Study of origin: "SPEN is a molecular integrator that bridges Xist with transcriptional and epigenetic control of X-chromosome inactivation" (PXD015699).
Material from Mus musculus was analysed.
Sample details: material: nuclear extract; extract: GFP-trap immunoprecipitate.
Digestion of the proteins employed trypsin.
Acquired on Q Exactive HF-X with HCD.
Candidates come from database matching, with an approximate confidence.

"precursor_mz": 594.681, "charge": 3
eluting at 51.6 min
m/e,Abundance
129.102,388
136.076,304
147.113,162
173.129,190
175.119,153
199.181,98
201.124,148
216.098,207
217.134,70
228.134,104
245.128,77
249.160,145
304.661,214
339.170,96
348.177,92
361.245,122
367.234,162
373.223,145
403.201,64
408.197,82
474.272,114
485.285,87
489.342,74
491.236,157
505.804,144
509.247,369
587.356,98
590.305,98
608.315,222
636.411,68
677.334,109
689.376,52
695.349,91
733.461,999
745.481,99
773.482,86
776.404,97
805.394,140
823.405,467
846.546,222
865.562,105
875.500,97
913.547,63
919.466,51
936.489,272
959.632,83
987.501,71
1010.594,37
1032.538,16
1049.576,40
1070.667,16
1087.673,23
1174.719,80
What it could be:
1. HGVNTVSQIIPFKTLK, 99%
Elemental formula: C82H136N22O22 | Theoretical neutral mass: 1781.0200 Da | Cleavages seen: 11 of 15 | Protein's organism: Mus musculus | Measured neutral mass: 1781.021 Da | Order taken from the database: H1-N4, T14-L15
Identified fragments: 147.113 y1, 361.245 y3, 489.342 y4, 636.411 y5, 733.461 y6, 367.234 y6(2+), 846.546 y7, 959.632 y8, 1174.719 y10, 408.197 b4, 509.247 b5, 608.315 b6, 304.661 b6(2+), 695.349 b7, 348.177 b7(2+), 823.405 b8, 936.489 b9, 1049.576 b10, 129.102 y1-H2O, 1070.667 y9-NH3, 491.236 b5-H2O, 590.305 b6-H2O, 677.334 b7-H2O, 339.170 b7-H2O(2+), 805.394 b8-H2O, 403.201 b8-H2O(2+), 919.466 b9-NH3, 1032.538 b10-NH3, 173.129 int(TV-CO), 201.124 int(TV), 216.098 int(NT), 217.134 int(PF-CO), 245.128 int(PF), 373.223 int(PFK), 474.272 int(PFKT), 587.356 int(PFKTL)